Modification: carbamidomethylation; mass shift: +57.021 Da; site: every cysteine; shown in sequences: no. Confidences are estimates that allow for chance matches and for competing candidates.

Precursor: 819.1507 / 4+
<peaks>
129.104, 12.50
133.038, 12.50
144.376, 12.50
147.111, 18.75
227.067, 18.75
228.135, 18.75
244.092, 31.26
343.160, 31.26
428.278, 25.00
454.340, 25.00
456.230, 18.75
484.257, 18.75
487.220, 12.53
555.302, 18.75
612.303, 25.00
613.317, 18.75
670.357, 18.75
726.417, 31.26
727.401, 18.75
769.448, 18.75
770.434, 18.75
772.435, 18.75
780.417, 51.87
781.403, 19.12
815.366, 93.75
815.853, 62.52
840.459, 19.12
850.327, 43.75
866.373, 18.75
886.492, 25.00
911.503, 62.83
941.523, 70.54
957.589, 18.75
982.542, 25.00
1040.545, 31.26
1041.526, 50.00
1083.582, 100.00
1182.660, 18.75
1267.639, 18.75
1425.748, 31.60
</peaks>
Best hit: IRDVIEAQDINIYTPPFDYDDPAGAEHAK
Confidence: 90%
Next best: none found
Molecular formula: C146H217N37O49
Mass error: +3.4 ppm
Matched intensity: 28%
Cleavages seen: 7 of 28
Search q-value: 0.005
Observed mass: 3272.574 Da
Fragment annotation:
<peaks>
129.104, 12.50 y1-H2O
133.038, 12.50 ?
144.376, 12.50 ?
147.111, 18.75 y1
227.067, 18.75 ?
228.135, 18.75 ?
244.092, 31.26 ?
343.160, 31.26 int DIN
428.278, 25.00 ?
454.340, 25.00 ?
456.230, 18.75 ?
484.257, 18.75 y4
487.220, 12.53 ?
555.302, 18.75 ?
612.303, 25.00 y6
613.317, 18.75 ?
670.357, 18.75 ?
726.417, 31.26 b6
727.401, 18.75 ?
769.448, 18.75 ?
770.434, 18.75 ?
772.435, 18.75 ?
780.417, 51.87 b7-NH3
781.403, 19.12 ?
815.366, 93.75 y15^2+
815.853, 62.52 ?
840.459, 19.12 ?
850.327, 43.75 ?
866.373, 18.75 ?
886.492, 25.00 ?
911.503, 62.83 ?
941.523, 70.54 ?
957.589, 18.75 ?
982.542, 25.00 ?
1040.545, 31.26 b9
1041.526, 50.00 ?
1083.582, 100.00 ?
1182.660, 18.75 ?
1267.639, 18.75 b11
1425.748, 31.60 ?
</peaks>
Apparently also in the isolation window: IVNEVTAAAVGYGVFK, charge 2, m/z 819.45; its peaks: y6 670.36, b7 727.40, y8 840.46, y9 911.50, y10 982.54, y11 1083.58, y12 1182.66, y14 1425.75

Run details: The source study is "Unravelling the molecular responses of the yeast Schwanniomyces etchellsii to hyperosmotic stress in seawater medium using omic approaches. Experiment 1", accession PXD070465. Conditions of this sample: organism: Schwanniomyces etchellsii; strain: CECT 11406; material: yeast cells. Digestion of the proteins employed trypsin. The instrument used was TripleTOF 6600+.